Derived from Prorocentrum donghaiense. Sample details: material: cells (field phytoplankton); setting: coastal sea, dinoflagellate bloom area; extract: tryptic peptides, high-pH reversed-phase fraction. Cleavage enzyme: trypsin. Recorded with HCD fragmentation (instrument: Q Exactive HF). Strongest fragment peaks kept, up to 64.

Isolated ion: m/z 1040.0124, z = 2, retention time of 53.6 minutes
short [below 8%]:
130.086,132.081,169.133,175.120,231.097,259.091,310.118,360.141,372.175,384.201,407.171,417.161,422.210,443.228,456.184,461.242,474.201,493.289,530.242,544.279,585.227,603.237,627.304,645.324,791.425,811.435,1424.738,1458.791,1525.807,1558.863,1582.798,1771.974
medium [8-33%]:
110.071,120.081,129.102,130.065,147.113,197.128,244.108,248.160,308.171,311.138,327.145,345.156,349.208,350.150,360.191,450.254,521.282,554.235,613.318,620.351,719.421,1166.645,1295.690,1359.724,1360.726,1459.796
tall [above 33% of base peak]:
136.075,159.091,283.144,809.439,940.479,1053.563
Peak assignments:
159.091  imm(W)
809.439  y7
283.144  a2
940.479  y8
136.075  imm(Y)
1053.563  y9
120.081  imm(F)
450.254  y4
613.318  y5
311.138  b2
1166.645  y10
349.208  y3
554.235  b4
1295.690  y11
129.102  y1-H2O
197.128  PV internal
244.108  WG internal
147.113  y1
360.191  PVY internal
345.156  WGT internal
350.150  YW internal
327.145  WGT-H2O internal
248.160  y2
1582.798  y14
1424.738  y12
169.133  PV-CO internal
417.161  GTEE internal
461.242  PVYT internal
360.141  TEE internal
130.086  y1-NH3
259.091  EE internal
791.425  y7-H2O
372.175  EEI internal
231.097  TE internal
474.201  WGTE internal
407.171  YWG internal
Top candidate: FYWGTEEILMPVYTTTK (0.99)
Mods: none
Molecular formula: C99H143N19O28S
Precursor mass error: +1.5 ppm
Matched intensity: 74%
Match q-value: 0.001
Measured neutral mass: 2078.010 Da
Stretches of unproven order: F1-Y2, P11-V12